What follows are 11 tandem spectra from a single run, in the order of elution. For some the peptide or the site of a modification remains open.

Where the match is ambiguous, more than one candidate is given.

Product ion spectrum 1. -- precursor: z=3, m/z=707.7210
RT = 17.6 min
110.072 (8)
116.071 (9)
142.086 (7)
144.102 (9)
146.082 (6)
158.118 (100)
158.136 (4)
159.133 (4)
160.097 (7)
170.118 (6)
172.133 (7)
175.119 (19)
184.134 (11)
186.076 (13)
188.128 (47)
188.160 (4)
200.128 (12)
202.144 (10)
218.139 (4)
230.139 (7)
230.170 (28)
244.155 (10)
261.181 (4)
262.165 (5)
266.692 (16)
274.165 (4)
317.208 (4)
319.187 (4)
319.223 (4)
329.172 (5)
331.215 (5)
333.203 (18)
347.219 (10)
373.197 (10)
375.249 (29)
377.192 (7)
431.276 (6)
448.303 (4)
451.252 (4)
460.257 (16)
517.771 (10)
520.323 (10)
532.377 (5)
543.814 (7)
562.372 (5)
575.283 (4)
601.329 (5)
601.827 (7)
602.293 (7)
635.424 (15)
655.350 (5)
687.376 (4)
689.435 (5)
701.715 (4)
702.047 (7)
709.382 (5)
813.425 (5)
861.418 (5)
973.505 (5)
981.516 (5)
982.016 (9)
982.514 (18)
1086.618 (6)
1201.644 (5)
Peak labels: y1 175.119, intact tag 230.170, y2(2+) 266.692, y3(2+) 331.215, y5-18(2+) 451.252, y5(2+) 460.257, y6(2+) 517.771, y2 532.377, b6(2+) 543.814, y7(2+) 575.283, b7(2+) 601.329, b7(2+) M+1 601.827, precursor-17(3+) 701.715, precursor-17(3+) M+1 702.047, b6 1086.618, b7 1201.644
Peptide candidates:
#1 [TMT6plex]-GK[TMT6plex]TPEDDEEEK[TMT6plex]R via the M+1 peak: confident, 99%
Modifications: a TMT 6/10/11-plex tag on the N-terminus, a TMT 6/10/11-plex tag on K2 and a TMT 6/10/11-plex tag on K11; Explained intensity: 23%; Bonds covered: 6 of 11; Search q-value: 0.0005; Protein's organism: Mus musculus; Observed mass: 2120.141 Da (M+1 peak); Residues whose order the peaks leave open: G1-E5

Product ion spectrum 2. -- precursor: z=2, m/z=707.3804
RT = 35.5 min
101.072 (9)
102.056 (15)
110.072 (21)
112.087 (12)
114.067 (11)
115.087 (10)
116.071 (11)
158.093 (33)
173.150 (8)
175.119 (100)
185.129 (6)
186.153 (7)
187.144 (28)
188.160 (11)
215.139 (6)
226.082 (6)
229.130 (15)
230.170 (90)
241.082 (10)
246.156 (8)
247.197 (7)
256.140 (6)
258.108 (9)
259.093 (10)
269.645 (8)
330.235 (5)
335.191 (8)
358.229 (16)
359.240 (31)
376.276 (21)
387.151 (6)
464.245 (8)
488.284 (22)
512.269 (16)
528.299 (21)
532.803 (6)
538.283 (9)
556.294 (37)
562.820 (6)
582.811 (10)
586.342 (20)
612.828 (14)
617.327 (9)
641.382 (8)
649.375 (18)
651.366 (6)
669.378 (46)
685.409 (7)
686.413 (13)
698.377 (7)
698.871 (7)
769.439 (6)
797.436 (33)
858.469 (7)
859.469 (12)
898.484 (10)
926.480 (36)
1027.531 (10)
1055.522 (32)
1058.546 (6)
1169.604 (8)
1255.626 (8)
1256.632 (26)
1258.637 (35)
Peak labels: immonium Q 101.072, immonium E 102.056, immonium R-17 112.087, y1-17 158.093, y1 175.119, LA internal 185.129, TL-28 internal 187.144, TL internal 215.139, y2-17 229.130, intact tag 230.170, EE-18 internal 241.082, y2 246.156, QE internal 258.108, EE internal 259.093, y3 359.240, QEE internal 387.151, y4 488.284, a3 528.299, b3-18 538.283, b3 556.294, y5 617.327, a4 641.382, b4-18 651.366, b4 669.378, precursor-18(2+) 698.377, precursor-17(2+) 698.871, a5 769.439, b5 797.436, y7 858.469, a6 898.484, b6 926.480, a7 1027.531, b7 1055.522
Peptide candidates:
#1 [TMT6plex]-D[Dehydrated]QTLQEELAR: likely, 75%
#2 [TMT6plex]-DQT[Dehydrated]LQEELAR: unlikely, 15%
The peaks do not settle the modification site.
Protein's organism: Mus musculus; Observed mass: 1412.746 Da

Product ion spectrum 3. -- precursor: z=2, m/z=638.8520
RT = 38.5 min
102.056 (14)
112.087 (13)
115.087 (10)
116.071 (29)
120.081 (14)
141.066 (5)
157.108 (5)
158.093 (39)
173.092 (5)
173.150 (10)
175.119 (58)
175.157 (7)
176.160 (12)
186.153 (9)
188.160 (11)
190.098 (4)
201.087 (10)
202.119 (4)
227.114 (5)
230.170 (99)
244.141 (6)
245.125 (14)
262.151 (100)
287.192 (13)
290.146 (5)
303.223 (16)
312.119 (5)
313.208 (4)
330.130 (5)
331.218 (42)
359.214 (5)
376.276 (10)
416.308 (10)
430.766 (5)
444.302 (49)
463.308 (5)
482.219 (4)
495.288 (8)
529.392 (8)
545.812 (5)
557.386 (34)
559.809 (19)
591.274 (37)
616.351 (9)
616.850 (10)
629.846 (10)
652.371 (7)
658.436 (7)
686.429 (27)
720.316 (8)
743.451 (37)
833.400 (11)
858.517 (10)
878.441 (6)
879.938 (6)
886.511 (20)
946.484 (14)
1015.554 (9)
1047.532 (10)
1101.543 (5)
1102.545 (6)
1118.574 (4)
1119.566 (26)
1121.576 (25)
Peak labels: immonium E 102.056, immonium R-17 112.087, y1-18 157.108, y1-17 158.093, GE[Methyl]-28 internal 173.092, y1 175.119, GE[Methyl] internal 201.087, intact tag 230.170, y2-18 244.141, y2-17 245.125, y2 262.151, a1 303.223, EGE[Methyl]-18 internal 312.119, EGE[Methyl] internal 330.130, b1 331.218, a2 416.308, b2 444.302, a3 529.392, b3 557.386, y5 591.274, precursor-18(2+) 629.846, a4 658.436, b4 686.429, y6 720.316, b5 743.451, y7 833.400, a6 858.517, b6 886.511, y8 946.484, b7 1015.554
Peptide candidates:
#1 [TMT6plex]-TLLEGE[Methyl]ESR: probable, 85%
Modifications: a TMT 6/10/11-plex tag on the N-terminus and methylation on E6; Explained intensity: 69%; Bonds covered: 8 of 8; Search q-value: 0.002; Protein's organism: Homo sapiens; Observed mass: 1275.689 Da; Residues whose order the peaks leave open: none

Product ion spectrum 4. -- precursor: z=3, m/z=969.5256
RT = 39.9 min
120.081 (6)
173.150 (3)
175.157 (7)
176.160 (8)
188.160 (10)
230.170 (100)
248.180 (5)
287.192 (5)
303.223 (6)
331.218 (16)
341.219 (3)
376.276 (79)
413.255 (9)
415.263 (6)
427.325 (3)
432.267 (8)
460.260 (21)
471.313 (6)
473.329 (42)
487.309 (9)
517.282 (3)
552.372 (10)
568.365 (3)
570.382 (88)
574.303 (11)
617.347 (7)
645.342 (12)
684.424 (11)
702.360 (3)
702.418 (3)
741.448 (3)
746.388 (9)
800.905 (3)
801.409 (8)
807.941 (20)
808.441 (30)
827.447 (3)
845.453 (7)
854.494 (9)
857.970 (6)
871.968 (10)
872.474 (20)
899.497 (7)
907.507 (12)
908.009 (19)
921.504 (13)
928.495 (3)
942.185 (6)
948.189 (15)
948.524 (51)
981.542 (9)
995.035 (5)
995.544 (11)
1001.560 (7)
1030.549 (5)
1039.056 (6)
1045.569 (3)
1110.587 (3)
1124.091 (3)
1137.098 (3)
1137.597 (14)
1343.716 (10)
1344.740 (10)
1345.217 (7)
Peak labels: immonium F 120.081, intact tag 230.170, a1 303.223, b1 331.218, y1 376.276, a2 432.267, b2 460.260, y2 473.329, b3 517.282, y3-18 552.372, y3 570.382, b4 574.303, a5 617.347, b5 645.342, y4 684.424, b6 746.388, b12(2+) 807.941, b12(2+) M+1 808.441, b7-18 827.447, b7 845.453, y6-64 854.494, b13(2+) 871.968, b13(2+) M+1 872.474, b14(2+) 921.504, b8-18 928.495, precursor-64(3+) 948.189, b15(2+) 995.035, b15(2+) M+1 995.544, y7-64 1001.560, b9 1045.569
Peptide candidates:
#1 [TMT6plex]-TEGGATVTVK[TMT6plex]DD[Dehydrated]QVFSM[Oxidation]NPPK[TMT6plex]: possible, 45%
#2 [TMT6plex]-TEGGATVTVK[TMT6plex]D[Dehydrated]DQVFSM[Oxidation]NPPK[TMT6plex]: possible, 45%
The peaks do not settle the modification site.
Protein's organism: Mus musculus; Observed mass: 2905.555 Da

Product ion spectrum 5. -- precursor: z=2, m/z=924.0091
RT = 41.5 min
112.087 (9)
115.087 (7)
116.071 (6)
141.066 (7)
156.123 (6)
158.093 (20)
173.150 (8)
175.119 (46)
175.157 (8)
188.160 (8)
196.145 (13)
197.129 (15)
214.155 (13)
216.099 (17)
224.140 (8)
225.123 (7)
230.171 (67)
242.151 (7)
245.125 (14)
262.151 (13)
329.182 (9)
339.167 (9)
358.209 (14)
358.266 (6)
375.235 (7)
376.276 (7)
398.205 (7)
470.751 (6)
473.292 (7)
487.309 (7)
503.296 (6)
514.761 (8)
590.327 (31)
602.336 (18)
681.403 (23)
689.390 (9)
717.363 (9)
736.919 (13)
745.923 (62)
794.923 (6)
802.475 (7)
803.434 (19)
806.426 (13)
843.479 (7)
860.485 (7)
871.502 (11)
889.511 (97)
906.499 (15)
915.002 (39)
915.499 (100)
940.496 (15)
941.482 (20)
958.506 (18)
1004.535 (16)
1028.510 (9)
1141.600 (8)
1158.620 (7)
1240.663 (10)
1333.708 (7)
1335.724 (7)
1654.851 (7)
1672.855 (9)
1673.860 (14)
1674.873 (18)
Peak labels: immonium R-17 112.087, y1-17 158.093, y1 175.119, a2 214.155, SQ internal 216.099, b2-18 224.140, b2-17 225.123, intact tag 230.171, b2 242.151, y2-17 245.125, y2 262.151, a3 329.182, b3-18 339.167, y3-17 358.209, y3 375.235, K[TMT6plex]D internal 473.292, EK[TMT6plex] internal 487.309, y4 503.296, b7-17(2+) 514.761, y5 590.327, DEK[TMT6plex] internal 602.336, y10(2+) 681.403, y6 689.390, DEK[TMT6plex]D internal 717.363, y11-18(2+) 736.919, y11(2+) 745.923, y12-17(2+) 794.923, y7 802.475, y12(2+) 803.434, b5 843.479, y8-18 871.502, y8 889.511, precursor-18(2+) 915.002, precursor-17(2+) 915.499, b6-18 940.496, b6-17 941.482, b6 958.506, y9 1004.535, b7-17 1028.510, b8-17 1141.600, b8 1158.620, b9-17 1240.663
Peptide candidates:
#1 QLDEK[TMT6plex]DSLVSQLSR: confident, 99%
Modifications: a TMT 6/10/11-plex tag on K5; Explained intensity: 81%; Bonds covered: 12 of 13; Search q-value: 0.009; Protein's organism: Mus musculus; Observed mass: 1846.004 Da; Residues whose order the peaks leave open: Q1-L2

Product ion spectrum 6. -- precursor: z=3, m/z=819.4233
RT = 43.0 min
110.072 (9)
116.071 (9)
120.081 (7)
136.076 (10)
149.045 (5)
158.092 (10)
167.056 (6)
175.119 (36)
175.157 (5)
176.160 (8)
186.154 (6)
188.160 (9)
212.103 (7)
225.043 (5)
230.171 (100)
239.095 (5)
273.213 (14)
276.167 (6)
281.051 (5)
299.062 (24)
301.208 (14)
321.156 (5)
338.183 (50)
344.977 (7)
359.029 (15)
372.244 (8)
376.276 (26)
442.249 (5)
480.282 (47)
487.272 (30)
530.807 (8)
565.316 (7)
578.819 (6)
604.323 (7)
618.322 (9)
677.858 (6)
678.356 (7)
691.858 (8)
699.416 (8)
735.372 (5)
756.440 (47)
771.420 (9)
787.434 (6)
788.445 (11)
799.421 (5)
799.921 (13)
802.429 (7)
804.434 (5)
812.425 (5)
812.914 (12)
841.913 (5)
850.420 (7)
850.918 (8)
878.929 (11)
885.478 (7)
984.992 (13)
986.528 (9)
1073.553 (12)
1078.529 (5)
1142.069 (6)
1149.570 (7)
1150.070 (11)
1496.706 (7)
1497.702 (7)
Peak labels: -
Peptide candidates: unassigned
Observed mass: 2455.248 Da

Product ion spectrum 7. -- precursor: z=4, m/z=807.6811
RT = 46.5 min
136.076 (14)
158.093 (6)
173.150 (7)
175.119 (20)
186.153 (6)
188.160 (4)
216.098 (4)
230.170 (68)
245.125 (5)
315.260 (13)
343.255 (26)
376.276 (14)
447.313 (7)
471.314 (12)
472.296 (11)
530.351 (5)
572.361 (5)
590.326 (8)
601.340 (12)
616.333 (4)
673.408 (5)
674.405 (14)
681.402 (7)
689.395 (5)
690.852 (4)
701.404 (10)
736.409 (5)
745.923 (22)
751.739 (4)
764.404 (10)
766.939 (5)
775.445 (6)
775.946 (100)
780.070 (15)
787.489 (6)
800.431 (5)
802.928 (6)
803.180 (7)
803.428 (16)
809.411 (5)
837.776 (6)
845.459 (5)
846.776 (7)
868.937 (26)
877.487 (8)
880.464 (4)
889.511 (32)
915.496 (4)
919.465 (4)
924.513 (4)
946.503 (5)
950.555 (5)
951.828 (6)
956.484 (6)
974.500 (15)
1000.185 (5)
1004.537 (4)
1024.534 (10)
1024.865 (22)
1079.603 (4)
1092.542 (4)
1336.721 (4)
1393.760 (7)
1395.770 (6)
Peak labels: immonium Y 136.076, y1-17 158.093, y1 175.119, SQ internal 216.098, intact tag 230.170, y2-17 245.125, a1 315.260, b1 343.255, b2 471.314, b3 572.361, y5 590.326, a4 673.408, a4 M+1 674.405, y10(2+) 681.402, y6 689.395, b10(2+) 690.852, b4 701.404, y11(2+) 745.923, y17(3+) 751.739, b16(3+) 780.070, precursor-18(4+) 802.928, precursor-17(4+) 803.180, precursor-17(4+) M+1 803.428, b6 845.459, b18(3+) 846.776, b13(2+) 868.937, y8 889.511, y14-17(2+) 915.496, y22(3+) 919.465, a7 946.503, b7-18 956.484, b7 974.500, y9 1004.537
Peptide candidates:
#1 [TMT6plex]-LQTESGEYSRQLDEK[TMT6plex]DSLVSQLSR via the M+1 peak: confident, 99%
Modifications: a TMT 6/10/11-plex tag on the N-terminus and a TMT 6/10/11-plex tag on K15; Explained intensity: 57%; Bonds covered: 14 of 23; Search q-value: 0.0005; Protein's organism: Mus musculus; Observed mass: 3226.695 Da (M+1 peak); Residues whose order the peaks leave open: S5-G6, Y8-R10, Q11-D13, S17-L18, S20-S23

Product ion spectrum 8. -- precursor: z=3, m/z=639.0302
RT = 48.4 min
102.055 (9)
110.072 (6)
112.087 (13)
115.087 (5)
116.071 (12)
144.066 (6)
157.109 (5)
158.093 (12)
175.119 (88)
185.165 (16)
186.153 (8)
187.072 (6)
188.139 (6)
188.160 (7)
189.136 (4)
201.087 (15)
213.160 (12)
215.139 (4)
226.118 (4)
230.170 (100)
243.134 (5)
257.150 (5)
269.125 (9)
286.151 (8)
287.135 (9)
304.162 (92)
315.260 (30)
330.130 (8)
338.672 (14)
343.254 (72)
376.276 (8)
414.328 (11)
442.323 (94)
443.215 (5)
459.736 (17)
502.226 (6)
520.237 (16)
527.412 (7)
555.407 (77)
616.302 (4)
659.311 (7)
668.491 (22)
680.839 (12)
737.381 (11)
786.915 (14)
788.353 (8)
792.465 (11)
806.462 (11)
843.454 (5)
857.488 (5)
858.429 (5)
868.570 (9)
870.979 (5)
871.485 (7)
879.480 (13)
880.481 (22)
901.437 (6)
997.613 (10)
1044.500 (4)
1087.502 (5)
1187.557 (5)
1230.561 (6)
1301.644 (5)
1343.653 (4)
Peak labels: immonium E 102.055, immonium R-17 112.087, y1-18 157.109, y1-17 158.093, y1 175.119, VI-28 internal 185.165, GE internal 187.072, E[Methyl]G internal 201.087, VI internal 213.160, EL-28 internal 215.139, intact tag 230.170, EL internal 243.134, LE[Methyl] internal 257.150, y2-18 286.151, y2-17 287.135, y2 304.162, a1 315.260, E[Methyl]GE internal 330.130, y5(2+) 338.672, b1 343.254, a2 414.328, b2 442.323, LE[Methyl]GE internal 443.215, y7(2+) 459.736, y4-18 502.226, y4 520.237, a3 527.412, b3 555.407, y5-17 659.311, b4 668.491, y11(2+) 680.839, y12(2+) 737.381, y13(2+) 786.915, y6-17 788.353, b12(2+) 806.462, b6 868.570, b13(2+) 870.979, b13(2+) M+1 871.485, y7-17 901.437, b7 997.613, y9-17 1087.502, y10-17 1230.561, y11-17 1343.653
Peptide candidates:
#1 [TMT6plex]-LVILE[Methyl]GELERSEER: probable, 90%
Modifications: a TMT 6/10/11-plex tag on the N-terminus and methylation on E5; Explained intensity: 85%; Bonds covered: 10 of 13; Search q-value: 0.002; Protein's organism: Mus musculus; Observed mass: 1914.069 Da; Residues whose order the peaks leave open: E5-G6, L8-E9, S11-E12

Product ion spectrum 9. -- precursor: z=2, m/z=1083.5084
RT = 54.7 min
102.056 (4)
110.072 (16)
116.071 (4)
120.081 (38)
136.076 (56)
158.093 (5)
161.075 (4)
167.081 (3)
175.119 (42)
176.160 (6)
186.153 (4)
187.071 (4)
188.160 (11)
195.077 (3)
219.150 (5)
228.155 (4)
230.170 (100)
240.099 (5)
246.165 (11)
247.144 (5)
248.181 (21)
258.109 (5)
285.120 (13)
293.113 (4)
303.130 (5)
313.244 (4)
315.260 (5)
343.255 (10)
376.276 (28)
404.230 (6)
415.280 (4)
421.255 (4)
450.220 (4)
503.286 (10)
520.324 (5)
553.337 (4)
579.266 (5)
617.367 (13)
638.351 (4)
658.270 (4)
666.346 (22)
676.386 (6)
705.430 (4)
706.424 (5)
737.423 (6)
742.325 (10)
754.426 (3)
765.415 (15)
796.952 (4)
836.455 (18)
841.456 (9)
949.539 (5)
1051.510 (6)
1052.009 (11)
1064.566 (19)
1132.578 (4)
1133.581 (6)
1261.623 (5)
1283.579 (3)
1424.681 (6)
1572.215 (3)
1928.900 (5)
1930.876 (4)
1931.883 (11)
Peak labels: immonium E 102.056, immonium F 120.081, immonium Y 136.076, y1-17 158.093, y1 175.119, intact tag 230.170, y3-17 404.230, y3 421.255, b2 450.220, y4 520.324, b3 579.266, b4 742.325, y6 754.426, y7 841.456, y9 1132.578, y10 1261.623, y11 1424.681
Peptide candidates:
#1 [TMT6plex]-M[Dioxidation]GEYYEQYSAYVFVR: probable, 90%
Modifications: a TMT 6/10/11-plex tag on the N-terminus and dioxidation on M1; Explained intensity: 45%; Bonds covered: 10 of 14; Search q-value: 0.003; Protein's organism: Mus musculus; Observed mass: 2165.002 Da; Residues whose order the peaks leave open: M1-G2, Q7-Y8, A10-Y11, F13-V14

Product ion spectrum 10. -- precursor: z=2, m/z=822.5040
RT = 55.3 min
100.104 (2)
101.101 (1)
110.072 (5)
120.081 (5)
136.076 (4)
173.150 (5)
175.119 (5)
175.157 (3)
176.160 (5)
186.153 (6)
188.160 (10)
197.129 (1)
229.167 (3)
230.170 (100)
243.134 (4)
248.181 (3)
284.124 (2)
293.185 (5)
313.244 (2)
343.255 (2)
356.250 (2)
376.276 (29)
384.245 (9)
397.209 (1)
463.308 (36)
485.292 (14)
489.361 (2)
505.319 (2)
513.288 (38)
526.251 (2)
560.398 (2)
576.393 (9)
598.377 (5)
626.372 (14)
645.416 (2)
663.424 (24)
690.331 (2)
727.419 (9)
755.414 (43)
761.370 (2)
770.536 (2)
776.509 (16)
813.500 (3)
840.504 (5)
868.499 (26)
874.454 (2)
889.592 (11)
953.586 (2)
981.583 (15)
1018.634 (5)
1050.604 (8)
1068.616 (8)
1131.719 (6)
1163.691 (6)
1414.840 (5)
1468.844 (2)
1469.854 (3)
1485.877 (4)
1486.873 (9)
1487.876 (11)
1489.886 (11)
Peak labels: intact tag 230.170, EL internal 243.134, a2 356.250, y1 376.276, b2 384.245, y2 463.308, a3 485.292, b3 513.288, y3 576.393, a4 598.377, b4 626.372, y4-18 645.416, y4 663.424, a5 727.419, b5 755.414, y5 776.509, precursor-18(2+) 813.500, a6 840.504, b6 868.499, y6 889.592, a7 953.586, b7 981.583, y7 1018.634, b8-18 1050.604, b8 1068.616, y8 1131.719, b9-18 1163.691
Peptide candidates:
#1 [TMT6plex]-PGELEILSISK[TMT6plex]: confident, 99%
Modifications: a TMT 6/10/11-plex tag on the N-terminus and a TMT 6/10/11-plex tag on K11; Explained intensity: 77%; Bonds covered: 9 of 10; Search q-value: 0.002; Protein's organism: Mus musculus; Observed mass: 1642.993 Da; Residues whose order the peaks leave open: P1-G2

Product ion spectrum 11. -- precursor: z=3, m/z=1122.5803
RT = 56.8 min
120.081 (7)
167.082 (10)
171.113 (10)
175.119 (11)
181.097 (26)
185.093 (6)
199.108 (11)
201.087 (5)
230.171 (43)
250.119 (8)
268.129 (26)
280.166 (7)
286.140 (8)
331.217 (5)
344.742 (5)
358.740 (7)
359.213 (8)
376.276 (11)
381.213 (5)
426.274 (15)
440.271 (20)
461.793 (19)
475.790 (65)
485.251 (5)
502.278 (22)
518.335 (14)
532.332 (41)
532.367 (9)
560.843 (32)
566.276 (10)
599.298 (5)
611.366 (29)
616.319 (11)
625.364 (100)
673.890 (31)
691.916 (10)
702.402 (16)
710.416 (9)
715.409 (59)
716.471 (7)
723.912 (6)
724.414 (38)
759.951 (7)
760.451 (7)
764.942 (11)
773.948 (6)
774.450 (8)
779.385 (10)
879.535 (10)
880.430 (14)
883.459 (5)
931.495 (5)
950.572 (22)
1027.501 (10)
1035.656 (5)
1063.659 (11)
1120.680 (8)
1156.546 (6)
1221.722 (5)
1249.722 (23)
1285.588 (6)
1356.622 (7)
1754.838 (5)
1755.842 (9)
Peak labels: immonium F 120.081, PS-18 internal 167.082, IG internal 171.113, y1 175.119, PT-18 internal 181.097, PS internal 185.093, PT internal 199.108, AE internal 201.087, intact tag 230.171, PST-18 internal 268.129, PST internal 286.140, a1 331.217, b2(2+) 358.740, b1 359.213, b3(2+) 440.271, b4(2+) 475.790, y4-64 502.278, b5(2+) 532.332, b6(2+) 560.843, y4 566.276, y5-64 616.319, b7(2+) 625.364, b8(2+) 673.890, b9-18(2+) 715.409, b2 716.471, b9(2+) 724.414, b10-18(2+) 764.942, b10(2+) 773.948, b10(2+) M+1 774.450, y6-64 779.385, b3 879.535, y7-64 880.430, b4 950.572, y8-64 1027.501, a5 1035.656, b5 1063.659, b6 1120.680, y9-64 1156.546, a7 1221.722, b7 1249.722, y10-64 1285.588, y11-64 1356.622, y15-64 1754.838, y15-64 M+1 1755.842
Peptide candidates:
#1 [TMT6plex]-EK[TMT6plex]YAIGEPTVPSTLAEEFTYNPFM[Oxidation]R via the M+1 peak: probable, 90%
#2 [TMT6plex]-EK[TMT6plex]YAIGEPTVPSTLAEEFTYNP[Oxidation]FMR via the M+1 peak: unlikely, 5%
The peaks do not settle the modification site.
Modifications: a TMT 6/10/11-plex tag on the N-terminus, a TMT 6/10/11-plex tag on K2 and oxidation on M24; Explained intensity: 80%; Bonds covered: 12 of 24; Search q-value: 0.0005; Protein's organism: Mus musculus; Observed mass: 3364.719 Da (M+1 peak); Residues whose order the peaks leave open: P11-N21, P22-M24

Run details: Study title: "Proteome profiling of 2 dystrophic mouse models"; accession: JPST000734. The material is from Mus musculus. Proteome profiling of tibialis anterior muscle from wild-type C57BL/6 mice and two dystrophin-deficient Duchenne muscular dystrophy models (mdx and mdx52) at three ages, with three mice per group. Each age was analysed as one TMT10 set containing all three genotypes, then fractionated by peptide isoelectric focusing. Experimental condition: strain: C57BL/6 background; material: tibialis anterior muscle; health: mixed: healthy and Duchenne muscular dystrophy models; time: 16 weeks of age; multiplexed genotypes: wild type, mdx, mdx52 (3 mice each); fraction: IEF fraction 49. Cleaved with trypsin. Spectra from Q Exactive, fragmentation method HCD.